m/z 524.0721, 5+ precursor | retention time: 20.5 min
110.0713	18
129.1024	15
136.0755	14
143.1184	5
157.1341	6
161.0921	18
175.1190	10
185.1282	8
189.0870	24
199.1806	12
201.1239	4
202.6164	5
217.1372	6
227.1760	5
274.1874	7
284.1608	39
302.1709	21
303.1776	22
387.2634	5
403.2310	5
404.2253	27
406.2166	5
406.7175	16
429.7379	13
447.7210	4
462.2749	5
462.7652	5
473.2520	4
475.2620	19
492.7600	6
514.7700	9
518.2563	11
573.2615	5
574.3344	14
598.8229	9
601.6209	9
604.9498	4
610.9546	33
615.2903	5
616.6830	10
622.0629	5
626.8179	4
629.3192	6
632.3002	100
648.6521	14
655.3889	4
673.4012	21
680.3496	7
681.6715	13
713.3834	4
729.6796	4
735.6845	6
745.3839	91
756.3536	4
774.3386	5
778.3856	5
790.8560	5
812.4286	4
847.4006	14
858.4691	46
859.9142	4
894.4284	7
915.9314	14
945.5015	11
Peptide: IAVKDADGKETEYSADHIVVATGAR
How sure: 0.99
Elemental formula: C112H182N32O40 | Calculated monoisotopic mass: 2615.3191 Da | Error: +1.9 ppm | Bond coverage: 15 of 24 | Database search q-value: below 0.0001 | Source protein: Dihydrolipoyl dehydrogenase (Celly_0193, F0RGK3) | Location: 121-145
Assignments:
ion	m/z
immonium H	110.0713
immonium Y	136.0755
a(2)	157.1341
y(1)	175.1190
b(2)	185.1282
y(4)²⁺	202.6164
y(3)	303.1776
y(4)	404.2253
y(9)²⁺	462.2749
y(5)	475.2620
y(6)	574.3344
y(12)²⁺	598.8229
b(17)³⁺	610.9546
b(12)²⁺	629.3192
b(18)³⁺	648.6521
y(7)-H2O	655.3889
y(7)	673.4012
y(13)²⁺	680.3496
b(19)³⁺	681.6715
b(7)	713.3834
y(21)³⁺	735.6845
y(22)³⁺	778.3856
b(16)²⁺	847.4006
y(16)²⁺	859.9142
b(17)²⁺	915.9314
Likely interfering peptide: TSLINDEVR, 2+, precursor 523.78. Ions: b(2) 189.0870, y(2) 274.1874, b(3) 302.1709, y(3) 403.2310, y(4) 518.2563, y(5) 632.3002, y(6) 745.3839, y(7) 858.4691, y(8) 945.5015

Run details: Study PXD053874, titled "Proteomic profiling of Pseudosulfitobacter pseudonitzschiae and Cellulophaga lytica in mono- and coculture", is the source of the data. Species in the dataset: Cellulophaga lytica and Pseudosulfitobacter pseudonitzschiae. Sample details: material: cells from agar colonies; medium: RMAR agar (1.2% agar). The proteins had been digested by trypsin. Instrument: Orbitrap Exploris 480 (fragmentation by HCD).